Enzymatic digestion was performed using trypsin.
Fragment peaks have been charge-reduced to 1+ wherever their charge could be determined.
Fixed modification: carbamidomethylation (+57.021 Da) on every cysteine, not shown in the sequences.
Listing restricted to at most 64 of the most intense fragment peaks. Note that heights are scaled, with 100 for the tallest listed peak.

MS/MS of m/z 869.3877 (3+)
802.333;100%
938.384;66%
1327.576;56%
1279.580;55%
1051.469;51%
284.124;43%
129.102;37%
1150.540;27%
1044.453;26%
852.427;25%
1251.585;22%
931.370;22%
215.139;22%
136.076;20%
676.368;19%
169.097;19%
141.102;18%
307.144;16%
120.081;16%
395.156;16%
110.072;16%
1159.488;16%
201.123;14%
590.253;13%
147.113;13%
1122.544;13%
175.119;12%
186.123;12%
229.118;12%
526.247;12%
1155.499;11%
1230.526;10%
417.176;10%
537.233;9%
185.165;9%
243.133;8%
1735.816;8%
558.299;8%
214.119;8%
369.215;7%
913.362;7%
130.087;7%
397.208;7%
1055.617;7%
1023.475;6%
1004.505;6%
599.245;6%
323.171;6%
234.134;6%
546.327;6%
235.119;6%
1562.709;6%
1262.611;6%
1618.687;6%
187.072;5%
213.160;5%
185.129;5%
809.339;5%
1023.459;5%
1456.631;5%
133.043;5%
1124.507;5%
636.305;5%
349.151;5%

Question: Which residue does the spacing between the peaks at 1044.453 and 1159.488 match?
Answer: The separation is 115.035, consistent with aspartate (D) at residue mass 115.027.

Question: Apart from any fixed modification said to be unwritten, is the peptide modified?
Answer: No modifications to list.

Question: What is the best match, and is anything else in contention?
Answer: SSTDRDFEIVEPADLEPDRDDNA (prob. 99%)

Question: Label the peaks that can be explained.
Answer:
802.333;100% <y7>
938.384;66% <b8>
1327.576;56% <y12>
1279.580;55% <b11>
1051.469;51% <b9>
284.124;43% <internal-PAD>
129.102;37% <n/a>
1150.540;27% <b10>
1044.453;26% <y9>
852.427;25% <n/a>
1251.585;22% <a11>
931.370;22% <y8>
215.139;22% <internal-EI-CO>
136.076;20% <n/a>
676.368;19% <n/a>
169.097;19% <internal-PA>
141.102;18% <internal-PA-CO>
307.144;16% <n/a>
120.081;16% <immonium F>
395.156;16% <n/a>
110.072;16% <n/a>
1159.488;16% <y10>
201.123;14% <internal-VE-CO>
590.253;13% <y5>
147.113;13% <n/a>
1122.544;13% <a10>
175.119;12% <n/a>
186.123;12% <n/a>
229.118;12% <internal-VE>
526.247;12% <internal-PADLE>
1155.499;11% <n/a>
1230.526;10% <y11>
417.176;10% <n/a>
537.233;9% <n/a>
185.165;9% <internal-IV-CO>
243.133;8% <internal-EI>
1735.816;8% <n/a>
558.299;8% <n/a>
214.119;8% <n/a>
369.215;7% <n/a>
913.362;7% <y8-H2O>
130.087;7% <n/a>
397.208;7% <internal-VEPA>
1055.617;7% <n/a>
1023.475;6% <a9>
1004.505;6% <n/a>
599.245;6% <internal-PDRDD>
323.171;6% <n/a>
234.134;6% <n/a>
546.327;6% <n/a>
235.119;6% <n/a>
1562.709;6% <b14>
1262.611;6% <n/a>
1618.687;6% <n/a>
187.072;5% <y2-NH3>
213.160;5% <internal-IV>
185.129;5% <n/a>
809.339;5% <b7>
1023.459;5% <n/a>
1456.631;5% <y13>
133.043;5% <n/a>
1124.507;5% <n/a>
636.305;5% <n/a>
349.151;5% <n/a>

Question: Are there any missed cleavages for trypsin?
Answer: Missed sites: 2, after R5 and R19.